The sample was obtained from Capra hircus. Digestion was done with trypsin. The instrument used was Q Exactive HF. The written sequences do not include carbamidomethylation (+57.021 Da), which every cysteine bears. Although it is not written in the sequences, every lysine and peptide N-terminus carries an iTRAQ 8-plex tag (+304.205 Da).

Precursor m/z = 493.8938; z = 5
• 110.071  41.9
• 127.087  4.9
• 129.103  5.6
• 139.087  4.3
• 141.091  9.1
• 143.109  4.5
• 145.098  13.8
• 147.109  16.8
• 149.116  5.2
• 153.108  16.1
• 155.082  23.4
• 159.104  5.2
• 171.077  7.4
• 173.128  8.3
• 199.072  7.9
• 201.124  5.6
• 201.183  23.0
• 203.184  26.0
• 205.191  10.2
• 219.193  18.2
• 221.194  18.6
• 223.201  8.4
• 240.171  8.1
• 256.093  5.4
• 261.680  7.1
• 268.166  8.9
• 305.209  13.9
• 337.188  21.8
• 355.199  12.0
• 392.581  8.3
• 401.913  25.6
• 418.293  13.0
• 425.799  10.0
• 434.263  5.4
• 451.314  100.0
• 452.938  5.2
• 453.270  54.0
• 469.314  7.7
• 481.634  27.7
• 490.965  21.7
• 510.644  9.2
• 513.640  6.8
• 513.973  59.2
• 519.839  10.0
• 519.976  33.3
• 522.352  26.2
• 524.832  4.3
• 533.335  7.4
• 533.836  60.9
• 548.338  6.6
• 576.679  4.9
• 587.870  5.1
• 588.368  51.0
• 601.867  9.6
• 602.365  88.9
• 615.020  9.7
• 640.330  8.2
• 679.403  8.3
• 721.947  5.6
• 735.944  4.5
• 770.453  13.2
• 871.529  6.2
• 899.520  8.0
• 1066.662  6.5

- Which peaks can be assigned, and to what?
  451.314,y1
602.365,b5++
533.836,b4++
453.270,b7+++
110.071,immonium H
519.976,b9+++
522.352,y2
401.913,b5+++
155.082,internal-PG
490.965,b8+++
305.209,whole tag
770.453,b9-H2O++
418.293,b1
425.799,b2++
615.020,b12+++
268.166,internal-PGL
173.128,internal-LS-CO
679.403,b7++
469.314,b3++
261.680,y2++
1066.662,b4
201.124,internal-LS
434.263,b6+++
576.679,b11+++
127.087,internal-PG-CO
735.944,b8++
524.832,b4-H2O++

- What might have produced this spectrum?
  IKSEHPGLSIGDTAK
Confidence: secure
Also possible: none found

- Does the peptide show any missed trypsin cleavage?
  1 missed, following K2.

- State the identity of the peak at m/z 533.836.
  That's b4++ at m/z 533.836, in other words the first 4 residues (IKSE), charge 2+.

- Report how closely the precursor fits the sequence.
  Calc. m/z 493.8956, error -3.7 ppm.

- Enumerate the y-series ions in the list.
  y1 and y2.